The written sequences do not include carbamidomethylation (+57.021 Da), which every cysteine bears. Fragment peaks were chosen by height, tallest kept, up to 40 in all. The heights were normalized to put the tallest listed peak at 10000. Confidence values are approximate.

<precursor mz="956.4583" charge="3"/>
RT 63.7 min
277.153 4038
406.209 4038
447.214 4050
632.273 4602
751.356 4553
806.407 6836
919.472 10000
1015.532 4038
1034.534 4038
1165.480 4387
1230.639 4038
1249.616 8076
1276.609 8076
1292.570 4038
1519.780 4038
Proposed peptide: EVEEIDRYLEDQVNTDLPYEIER (about even)
Observed mass: 2866.353 Da
Peak annotations:
919.472  y7
1249.616  y10
1276.609  b10
806.407  y6
751.356  b12-H2O²⁺
1034.534  y8

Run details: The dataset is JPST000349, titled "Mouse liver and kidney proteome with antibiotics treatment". Sample origin: Mus musculus. Conditions of this sample: material: liver. Proteolytic enzyme: trypsin. The mass spectrometer used for acquisition was TripleTOF 5600.